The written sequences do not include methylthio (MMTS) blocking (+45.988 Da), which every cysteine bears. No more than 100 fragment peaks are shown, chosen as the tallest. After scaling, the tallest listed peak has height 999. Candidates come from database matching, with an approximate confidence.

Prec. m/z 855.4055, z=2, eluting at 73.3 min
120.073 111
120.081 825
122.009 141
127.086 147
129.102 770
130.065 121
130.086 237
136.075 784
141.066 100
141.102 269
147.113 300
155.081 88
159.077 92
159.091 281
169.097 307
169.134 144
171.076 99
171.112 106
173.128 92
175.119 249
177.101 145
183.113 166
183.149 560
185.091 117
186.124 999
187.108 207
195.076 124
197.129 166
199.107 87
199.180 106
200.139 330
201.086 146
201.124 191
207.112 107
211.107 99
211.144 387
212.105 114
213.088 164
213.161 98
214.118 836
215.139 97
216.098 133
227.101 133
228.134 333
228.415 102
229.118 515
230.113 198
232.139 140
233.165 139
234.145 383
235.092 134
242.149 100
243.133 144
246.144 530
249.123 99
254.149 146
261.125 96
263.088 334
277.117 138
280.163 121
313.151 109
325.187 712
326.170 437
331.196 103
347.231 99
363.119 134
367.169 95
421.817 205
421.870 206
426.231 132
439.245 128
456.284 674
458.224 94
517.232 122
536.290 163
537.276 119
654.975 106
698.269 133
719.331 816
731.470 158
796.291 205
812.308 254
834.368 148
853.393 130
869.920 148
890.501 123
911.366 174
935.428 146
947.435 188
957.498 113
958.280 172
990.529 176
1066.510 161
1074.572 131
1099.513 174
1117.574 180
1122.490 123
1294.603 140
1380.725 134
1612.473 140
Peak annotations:
* 120.081 = immonium F
* 186.124 = a2+
* 214.118 = b2+
* 228.134 = y2-H2O+
* 229.118 = y2-NH3+
* 246.144 = y2+
* 313.151 = internal TNP
* 325.187 = internal NPL
* 363.119 = b3+
* 456.284 = y4+
* 812.308 = b8+
* 911.366 = b9+
* 1122.490 = b11-H2O+
Matches:
1) NVCTSGGFVQTNPLNL, probability 90%
PTMs: only the fixed ones | Chemical formula: C72H116N20O24S2 | Calculated monoisotopic mass: 1708.7913 Da | Precursor error: +3.0 ppm | Share of listed intensity explained: 28% | Taxon: Diaphorina citri | Precursor neutral mass: 1708.796 Da | Order not shown by the fragments: N1-V2, T4-F8, Q10-N12, P13-L14, N15-L16

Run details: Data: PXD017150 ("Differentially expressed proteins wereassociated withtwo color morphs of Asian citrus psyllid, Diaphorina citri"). Taxon: Diaphorina citri. The digestion used trypsin. The mass spectrometer used for acquisition was Q Exactive.